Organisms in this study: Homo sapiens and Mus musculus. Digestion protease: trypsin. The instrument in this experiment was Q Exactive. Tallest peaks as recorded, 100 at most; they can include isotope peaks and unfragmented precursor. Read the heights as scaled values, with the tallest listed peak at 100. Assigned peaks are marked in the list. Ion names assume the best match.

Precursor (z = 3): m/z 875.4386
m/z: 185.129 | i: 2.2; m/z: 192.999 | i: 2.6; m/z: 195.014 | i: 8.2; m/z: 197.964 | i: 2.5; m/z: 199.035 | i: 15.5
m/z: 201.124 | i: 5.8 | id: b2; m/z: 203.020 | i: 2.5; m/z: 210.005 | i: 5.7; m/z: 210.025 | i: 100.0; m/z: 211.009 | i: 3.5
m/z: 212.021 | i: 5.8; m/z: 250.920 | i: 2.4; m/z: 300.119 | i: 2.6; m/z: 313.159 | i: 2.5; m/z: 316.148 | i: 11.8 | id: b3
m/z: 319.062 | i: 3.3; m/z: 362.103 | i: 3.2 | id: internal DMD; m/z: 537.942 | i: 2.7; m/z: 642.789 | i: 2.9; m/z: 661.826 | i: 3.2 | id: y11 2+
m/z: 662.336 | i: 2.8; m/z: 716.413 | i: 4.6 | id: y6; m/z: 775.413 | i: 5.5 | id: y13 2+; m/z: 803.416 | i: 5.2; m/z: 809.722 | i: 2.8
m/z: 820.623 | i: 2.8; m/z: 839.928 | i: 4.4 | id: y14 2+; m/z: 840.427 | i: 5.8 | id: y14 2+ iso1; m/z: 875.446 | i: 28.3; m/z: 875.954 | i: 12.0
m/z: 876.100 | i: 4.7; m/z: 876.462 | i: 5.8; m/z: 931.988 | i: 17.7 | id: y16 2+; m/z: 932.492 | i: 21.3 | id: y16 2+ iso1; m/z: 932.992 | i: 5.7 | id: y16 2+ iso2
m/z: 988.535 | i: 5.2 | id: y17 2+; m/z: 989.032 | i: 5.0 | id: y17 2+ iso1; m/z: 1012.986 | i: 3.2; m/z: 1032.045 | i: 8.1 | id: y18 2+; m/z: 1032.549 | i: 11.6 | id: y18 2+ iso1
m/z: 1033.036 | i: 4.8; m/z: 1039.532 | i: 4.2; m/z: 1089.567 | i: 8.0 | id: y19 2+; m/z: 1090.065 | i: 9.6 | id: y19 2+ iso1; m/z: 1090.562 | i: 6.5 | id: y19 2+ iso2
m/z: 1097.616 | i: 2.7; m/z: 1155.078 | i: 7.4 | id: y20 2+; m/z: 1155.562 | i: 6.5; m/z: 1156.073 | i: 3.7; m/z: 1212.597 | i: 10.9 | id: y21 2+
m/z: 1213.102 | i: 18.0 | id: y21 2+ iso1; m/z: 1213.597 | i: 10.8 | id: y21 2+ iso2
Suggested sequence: SLDMDSIIAEVKAQYEDIANRSR (90%)
PTMs: none; Error: +1.1 ppm; Cleavages seen: 10 of 22; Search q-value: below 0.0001; Organism: Homo sapiens; Residues whose order the peaks leave open: S1-L2, I8-A9, V11-K12, A13-D17, I18-R23